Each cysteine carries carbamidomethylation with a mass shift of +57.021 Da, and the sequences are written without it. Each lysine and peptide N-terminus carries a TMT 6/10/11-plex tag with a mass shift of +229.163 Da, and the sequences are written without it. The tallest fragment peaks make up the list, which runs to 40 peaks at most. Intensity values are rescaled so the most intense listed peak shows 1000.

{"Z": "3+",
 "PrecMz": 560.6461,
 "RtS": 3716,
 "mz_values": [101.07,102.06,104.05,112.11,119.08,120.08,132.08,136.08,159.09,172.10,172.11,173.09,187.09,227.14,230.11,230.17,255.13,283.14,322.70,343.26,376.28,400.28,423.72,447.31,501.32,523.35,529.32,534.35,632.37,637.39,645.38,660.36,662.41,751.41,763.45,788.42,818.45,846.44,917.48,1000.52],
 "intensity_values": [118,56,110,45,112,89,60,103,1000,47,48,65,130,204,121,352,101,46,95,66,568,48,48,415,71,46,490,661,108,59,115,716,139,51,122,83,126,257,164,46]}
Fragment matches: y1 at 376.28, y2 at 447.31, y3 at 534.35, y4 at 662.41, y5 at 763.45, b1 at 343.26, b2 at 400.28, b3 at 529.32, b4 at 660.36, b5 at 846.44, b6 at 917.48, y4-NH3 at 645.38, y4-H2O++ at 322.70, b7-H2O at 1000.52, a3 at 501.32, a4 at 632.37, a5 at 818.45, AT internal at 173.09, TQ internal at 230.11, imm. Q at 101.07, imm. E at 102.06, imm. M at 104.05, imm. W at 159.09, tag ion at 230.17
Shortlist:
- LGEMWATQSAK (confidence 99%)
Elemental formula: C69[13C]8H124N16[15N]2O21S | Theoretical neutral mass: 1678.9118 Da | Explained intensity: 83% | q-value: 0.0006 | Protein: High mobility group protein B2 (HMGB2, I3JI16) | Organism: Oreochromis niloticus

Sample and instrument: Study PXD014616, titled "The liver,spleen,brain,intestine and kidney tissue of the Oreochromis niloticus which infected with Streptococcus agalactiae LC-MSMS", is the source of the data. This one is from Oreochromis niloticus niloticus. Sample conditions: fraction: 5. The protein sample was treated with trypsin for digestion. Instrument: Q Exactive; fragmentation: HCD.